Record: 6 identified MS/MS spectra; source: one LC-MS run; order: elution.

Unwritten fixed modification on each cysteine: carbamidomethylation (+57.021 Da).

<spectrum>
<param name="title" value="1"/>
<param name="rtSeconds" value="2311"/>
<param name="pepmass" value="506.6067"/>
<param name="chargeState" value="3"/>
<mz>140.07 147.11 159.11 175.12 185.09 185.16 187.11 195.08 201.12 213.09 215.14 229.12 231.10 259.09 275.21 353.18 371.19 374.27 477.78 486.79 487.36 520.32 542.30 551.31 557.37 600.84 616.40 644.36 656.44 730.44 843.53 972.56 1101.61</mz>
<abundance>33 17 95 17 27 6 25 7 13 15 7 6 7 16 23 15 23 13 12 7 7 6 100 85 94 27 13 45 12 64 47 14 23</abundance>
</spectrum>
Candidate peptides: {"ETSVEEINEIVKK": 0.99}
PTMs: none
Elemental formula: C65H112N16O25
Peak labels: 147.11 -> y1 +K | 275.21 -> y2 +K | 374.27 -> y3 +V | 487.36 -> y4 +I | 616.40 -> y5 +E | 730.44 -> y6 +N | 843.53 -> y7 +I | 972.56 -> y8 +E | 486.79 -> y8 2+ | 1101.61 -> y9 +E | 551.31 -> y9 2+ | 600.84 -> y10 2+ +V | 644.36 -> y11 2+ +S | 231.10 -> b2 +ET | 477.78 -> y8-H2O 2+ | 542.30 -> y9-H2O 2+ | 213.09 -> b2-H2O | 159.11 -> int. SV-CO | 187.11 -> int. SV | 201.12 -> int. VE-CO | 229.12 -> int. VE | 259.09 -> int. EE

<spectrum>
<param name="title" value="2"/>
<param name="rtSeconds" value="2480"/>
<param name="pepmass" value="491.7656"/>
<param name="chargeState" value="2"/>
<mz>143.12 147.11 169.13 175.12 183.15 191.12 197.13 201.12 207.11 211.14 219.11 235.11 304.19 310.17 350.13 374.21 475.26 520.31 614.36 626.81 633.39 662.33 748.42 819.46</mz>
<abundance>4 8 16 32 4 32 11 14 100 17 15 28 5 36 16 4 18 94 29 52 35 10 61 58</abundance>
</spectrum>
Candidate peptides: {"YADLPLYK": 0.99}
PTMs: none
Elemental formula: C48H71N9O13
Peak labels: 147.11 -> y1 +K | 310.17 -> y2 +Y | 520.31 -> y4 +PL | 633.39 -> y5 +L | 748.42 -> y6 +D | 819.46 -> y7 +A | 235.11 -> b2 +YA | 350.13 -> b3 +D | 207.11 -> a2 | 183.15 -> int. LP-CO | 211.14 -> int. LP | 374.21 -> int. PLY

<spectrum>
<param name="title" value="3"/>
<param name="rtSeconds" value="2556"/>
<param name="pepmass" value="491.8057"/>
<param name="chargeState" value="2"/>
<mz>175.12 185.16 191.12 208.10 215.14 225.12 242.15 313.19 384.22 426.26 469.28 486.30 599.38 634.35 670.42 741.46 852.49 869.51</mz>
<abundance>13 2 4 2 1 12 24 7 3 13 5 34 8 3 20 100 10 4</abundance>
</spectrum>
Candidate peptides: {"IQAALPTLR": 0.99}
PTMs: none
Elemental formula: C44H79N13O12
Peak labels: 175.12 -> y1 +R | 486.30 -> y4 +PTL | 599.38 -> y5 +L | 670.42 -> y6 +A | 741.46 -> y7 +A | 869.51 -> y8 +Q | 242.15 -> b2 +IQ | 313.19 -> b3 +A | 384.22 -> b4 +A | 469.28 -> y4-NH3 | 852.49 -> y8-NH3 | 426.26 -> y8-H2O 2+ | 225.12 -> b2-NH3 | 215.14 -> int. TL

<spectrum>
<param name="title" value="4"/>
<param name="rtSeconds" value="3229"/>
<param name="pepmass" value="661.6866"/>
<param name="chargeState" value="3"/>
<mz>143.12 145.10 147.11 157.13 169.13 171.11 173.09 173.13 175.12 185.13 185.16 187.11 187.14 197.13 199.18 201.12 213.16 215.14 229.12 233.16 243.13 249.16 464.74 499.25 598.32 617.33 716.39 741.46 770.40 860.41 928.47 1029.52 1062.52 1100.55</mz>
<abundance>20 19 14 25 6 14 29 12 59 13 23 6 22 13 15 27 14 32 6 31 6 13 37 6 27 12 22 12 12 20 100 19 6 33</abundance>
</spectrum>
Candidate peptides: {"TAPTTAQVLATPDVEEIAR": 0.90}
PTMs: none
Elemental formula: C85H143N23O31
Peak labels: 175.12 -> y1 +R | 617.33 -> y5 | 716.39 -> y6 +V | 928.47 -> y8 +PD | 464.74 -> y8 2+ | 1029.52 -> y9 +T | 1100.55 -> y10 +A | 173.09 -> b2 +TA | 770.40 -> b8 | 598.32 -> y11-H2O 2+ | 145.10 -> a2 | 157.13 -> int. LA-CO | 185.13 -> int. LA | 185.16 -> int. VL-CO | 201.12 -> int. VE-CO | 213.16 -> int. VL | 215.14 -> int. EI-CO | 229.12 -> int. VE | 243.13 -> int. EI | 499.25 -> int. PTTAQ

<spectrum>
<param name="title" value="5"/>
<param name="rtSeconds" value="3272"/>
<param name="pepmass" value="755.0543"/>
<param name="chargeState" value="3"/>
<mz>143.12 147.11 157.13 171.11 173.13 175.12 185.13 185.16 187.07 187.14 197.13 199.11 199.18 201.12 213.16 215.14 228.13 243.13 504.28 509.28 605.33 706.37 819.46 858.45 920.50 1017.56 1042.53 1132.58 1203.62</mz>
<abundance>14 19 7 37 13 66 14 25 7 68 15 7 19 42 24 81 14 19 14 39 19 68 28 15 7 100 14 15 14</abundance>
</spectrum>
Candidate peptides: {"TLLETTAQMAADPTLTTSAQAK": 0.99}
PTMs: none
Elemental formula: C95H163N25O36S
Peak labels: 147.11 -> y1 +K | 504.28 -> y5 | 605.33 -> y6 +T | 706.37 -> y7 +T | 819.46 -> y8 +L | 920.50 -> y9 +T | 1017.56 -> y10 +P | 509.28 -> y10 2+ | 1132.58 -> y11 +D | 1203.62 -> y12 +A | 215.14 -> b2 +TL | 858.45 -> b8 | 201.12 -> y2-NH3 | 197.13 -> b2-H2O | 1042.53 -> b10-H2O | 187.14 -> a2 | 171.11 -> int. PT-CO | 187.07 -> int. AD | 199.11 -> int. PT | 243.13 -> int. LE

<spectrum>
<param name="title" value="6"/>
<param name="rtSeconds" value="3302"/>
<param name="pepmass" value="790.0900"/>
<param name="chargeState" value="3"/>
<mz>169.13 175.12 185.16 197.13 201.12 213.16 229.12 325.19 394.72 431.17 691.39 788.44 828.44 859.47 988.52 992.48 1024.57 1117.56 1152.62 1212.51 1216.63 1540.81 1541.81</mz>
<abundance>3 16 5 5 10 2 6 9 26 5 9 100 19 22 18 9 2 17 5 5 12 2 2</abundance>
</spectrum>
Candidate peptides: {"VSEDIGKVPVQVEEAPGFVVNR": 0.90}
PTMs: none
Elemental formula: C105H170N28O34
Peak labels: 175.12 -> y1 +R | 691.39 -> y6 | 788.44 -> y7 +P | 394.72 -> y7 2+ | 859.47 -> y8 +A | 988.52 -> y9 +E | 1117.56 -> y10 +E | 1216.63 -> y11 +V | 1540.81 -> y14 +PVQ | 431.17 -> b4 | 828.44 -> b8 | 1152.62 -> b11 +PVQ | 169.13 -> int. VP-CO | 197.13 -> int. VP | 201.12 -> int. DI-CO | 229.12 -> int. DI | 325.19 -> int. PVQ | 1541.81 -> y14 13C

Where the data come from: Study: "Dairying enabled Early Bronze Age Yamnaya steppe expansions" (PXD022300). Sample details: organism: Homo sapiens; material: dental calculus (ancient). Proteolytic enzyme: trypsin. Instrument for these spectra: Q Exactive HF.